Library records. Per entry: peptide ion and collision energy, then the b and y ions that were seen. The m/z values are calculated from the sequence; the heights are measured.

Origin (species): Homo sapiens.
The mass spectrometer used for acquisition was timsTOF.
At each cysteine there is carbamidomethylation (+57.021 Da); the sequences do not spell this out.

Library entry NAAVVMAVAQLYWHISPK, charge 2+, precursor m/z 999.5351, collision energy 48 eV
244.166,89% y2 | 257.124,55% b3
331.198,44% y3 | 356.193,100% b4
444.282,71% y4 | 455.261,22% b5
581.341,63% y5 | 586.302,42% b6
657.339,46% b7 | 756.407,40% b8
767.420,60% y6 | 827.444,62% b9
930.483,31% y7 | 955.503,51% b10
1043.567,39% y8 | 1171.626,41% y9
1242.663,32% y10 | 1341.731,66% y11
1642.877,33% y14

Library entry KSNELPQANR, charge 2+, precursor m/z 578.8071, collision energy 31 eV
289.162,30% y2 | 330.177,19% b3
360.199,18% y3 | 459.220,22% b4
488.258,22% y4 | 572.304,49% b5
585.310,100% y5 | 669.357,12% b6
698.394,87% y6 | 797.415,16% b7
827.437,12% y7 | 941.480,39% y8
982.495,9% b9 | 1028.512,36% y9

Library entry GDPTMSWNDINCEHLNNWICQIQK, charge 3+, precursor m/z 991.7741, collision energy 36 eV
371.156,54% b4 | 502.197,89% b5
589.229,72% b6 | 676.345,23% y5
791.893,90% y12++ | 871.909,39% y13++
885.864,69% b15++ | 1042.986,37% y16++
1100.007,64% y17++ | 1193.047,69% y18++
1203.594,55% y9 | 1236.563,100% y19++
1302.083,91% y20++ | 1352.607,54% y21++

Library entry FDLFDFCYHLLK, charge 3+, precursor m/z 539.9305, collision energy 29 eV
263.103,54% b2 | 490.755,100% y7++
510.340,29% y4 | 548.268,97% y8++
678.344,30% y10++ | 679.797,51% b10++
735.858,93% y11++ | 833.434,67% y6
980.502,34% y7 | 1095.529,34% y8
1242.598,33% y9

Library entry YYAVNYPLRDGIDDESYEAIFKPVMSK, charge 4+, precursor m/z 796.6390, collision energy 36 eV
327.134,100% b2 | 365.185,68% y3
398.171,52% b3 | 475.281,75% y8++
497.239,30% b4 | 510.799,66% y9++
561.307,69% y5 | 611.282,82% b5
656.820,28% b11++ | 656.852,71% y11++
689.401,60% y6 | 700.368,77% y12++
764.889,40% y13++ | 774.346,32% b6
822.403,80% y14++ | 836.470,64% y7
879.916,52% y15++ | 936.426,59% b16++
936.458,57% y16++ | 949.554,20% y8
964.969,44% y17++ | 1020.591,47% y9
1100.533,29% y19++ | 1149.634,36% y10
1174.540,54% b20++ | 1205.602,54% y21++

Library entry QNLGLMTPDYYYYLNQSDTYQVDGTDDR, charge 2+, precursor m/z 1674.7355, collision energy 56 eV
563.242,83% y5 | 657.339,100% b6
678.269,97% y6 | 758.387,97% b7
905.396,31% y8 | 970.466,44% b9
1169.507,37% y10 | 1296.593,33% b11
1371.566,40% y12

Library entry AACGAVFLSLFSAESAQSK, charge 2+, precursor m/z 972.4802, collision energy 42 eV
360.134,100% b4 | 433.241,50% y4
530.239,50% b6 | 649.315,42% y6
677.308,40% b7 | 807.384,91% y8
877.424,32% b9 | 954.453,74% y9
1154.569,95% y11 | 1295.645,33% b13

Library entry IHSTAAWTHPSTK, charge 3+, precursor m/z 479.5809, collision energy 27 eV
248.160,67% y2 | 251.150,82% b2
285.156,56% y5++ | 335.193,47% y3
335.680,31% y6++ | 338.182,36% b3
384.195,62% b7++ | 432.245,100% y4
499.756,16% y9++ | 503.249,31% b9++
550.280,94% y10++ | 569.304,73% y5
581.304,58% b6 | 593.796,62% y11++
645.815,63% b12++ | 662.326,61% y12++
670.352,39% y6 | 767.383,19% b7
856.431,61% y7 | 868.431,29% b8
927.468,18% y8 | 998.505,39% y9
1005.490,15% b9

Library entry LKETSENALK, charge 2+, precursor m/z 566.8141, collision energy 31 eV
242.186,13% b2 | 260.197,19% y2
331.234,7% y3 | 371.229,29% b3
445.277,16% y4 | 472.277,23% b4
559.309,29% b5 | 574.320,8% y5
661.352,16% y6 | 688.351,13% b6
762.399,33% y7 | 802.394,8% b7
873.431,15% b8 | 891.442,100% y8
986.515,18% b9 | 1019.537,24% y9